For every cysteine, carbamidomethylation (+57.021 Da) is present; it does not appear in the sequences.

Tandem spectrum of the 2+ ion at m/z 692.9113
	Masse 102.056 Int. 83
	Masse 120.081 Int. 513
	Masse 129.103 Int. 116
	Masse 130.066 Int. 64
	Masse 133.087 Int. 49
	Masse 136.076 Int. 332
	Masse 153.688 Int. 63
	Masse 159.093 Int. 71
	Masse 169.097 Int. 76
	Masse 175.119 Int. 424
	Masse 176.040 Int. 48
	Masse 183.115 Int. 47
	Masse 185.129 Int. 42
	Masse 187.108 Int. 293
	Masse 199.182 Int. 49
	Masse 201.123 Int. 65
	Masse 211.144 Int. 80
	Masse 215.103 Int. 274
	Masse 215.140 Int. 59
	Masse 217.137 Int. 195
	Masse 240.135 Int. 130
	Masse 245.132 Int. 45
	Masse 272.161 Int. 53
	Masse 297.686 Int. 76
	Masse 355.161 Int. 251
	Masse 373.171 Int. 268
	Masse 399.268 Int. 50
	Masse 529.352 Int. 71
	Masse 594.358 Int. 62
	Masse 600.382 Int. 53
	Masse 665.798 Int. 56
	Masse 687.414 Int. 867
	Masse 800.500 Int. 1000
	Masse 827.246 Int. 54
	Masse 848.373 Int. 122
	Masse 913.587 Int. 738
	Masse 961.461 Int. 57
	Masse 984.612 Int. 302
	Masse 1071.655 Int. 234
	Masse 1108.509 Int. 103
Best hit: VDVSAILSALLQR - high
PTMs: none | Molecular formula: C61H109N17O19 | Calculated mass: 1383.8086 Da | Cleavages seen: 9 of 12 | Order not fixed by the main ion series: V1-D2, L10-Q12
Labelled peaks: 175.119 [y1] | 183.115 [int LS-H2O] | 185.129 [int AI] | 187.108 [a2] | 201.123 [int LS] | 215.103 [b2] | 272.161 [int SAI] | 373.171 [int DVSA] | 529.352 [y4] | 600.382 [y5] | 687.414 [y6] | 800.500 [y7] | 913.587 [y8] | 984.612 [y9] | 1071.655 [y10]

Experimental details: organism=Trypanosoma brucei. Sample conditions: material: cells; time: bloodstream form. Cleavage enzyme: trypsin. Mass spectrometer used: Q Exactive. Fragments with a clear isotope pattern were recalculated as singly charged ions.